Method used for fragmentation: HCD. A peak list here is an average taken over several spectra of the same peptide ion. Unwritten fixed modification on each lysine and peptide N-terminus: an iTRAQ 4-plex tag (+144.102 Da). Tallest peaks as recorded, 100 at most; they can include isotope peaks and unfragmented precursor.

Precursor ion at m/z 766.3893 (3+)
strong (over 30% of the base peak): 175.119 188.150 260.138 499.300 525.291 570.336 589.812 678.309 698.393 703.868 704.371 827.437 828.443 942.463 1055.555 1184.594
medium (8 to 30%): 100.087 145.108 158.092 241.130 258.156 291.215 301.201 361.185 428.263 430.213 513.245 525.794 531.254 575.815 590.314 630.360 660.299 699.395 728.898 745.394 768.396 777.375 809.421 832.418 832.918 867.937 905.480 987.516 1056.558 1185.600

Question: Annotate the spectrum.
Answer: 175.119 [y1 +R]; 260.138 [b1 +D]; 361.185 [b2 +T]; 678.309 [b5 +STE]; 777.375 [b6 +V]; 525.291 [b7²⁺ +K]; 589.812 [b8²⁺ +E]; 703.868 [b10²⁺ +LD]; 768.396 [b11²⁺ +E]; 832.418 [b12²⁺ +Q]; 867.937 [b13²⁺ +A]; 158.092 [y1-NH3]; 258.156 [y2-CH4SO]; 428.263 [y4-CH4SO]; 499.300 [y5-CH4SO]; 570.336 [y6-CH4SO]; 698.393 [y7-CH4SO]; 827.437 [y8-CH4SO]; 942.463 [y9-CH4SO]; 1055.555 [y10-CH4SO]; 1184.594 [y11-CH4SO]; 531.254 [b4-H2O]; 660.299 [b5-H2O]; 630.360 [EVKE internal]; 145.108 [intact tag]; 525.794 [b7²⁺ isotope]; 590.314 [b8²⁺ isotope]; 699.395 [y7-CH4SO isotope]; 704.371 [b10²⁺ isotope]; 828.443 [y8-CH4SO isotope]; 832.918 [b12²⁺ isotope]; 1056.558 [y10-CH4SO isotope]; 1185.600 [y11-CH4SO isotope]

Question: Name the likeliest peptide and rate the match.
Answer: DTSTEVKELDEQAAAVM[Oxidation]R, probability 0.99

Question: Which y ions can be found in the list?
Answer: y1.

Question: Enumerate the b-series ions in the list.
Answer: b1, b2, b5, b6, b7, b8, b10, b11, b12 and b13.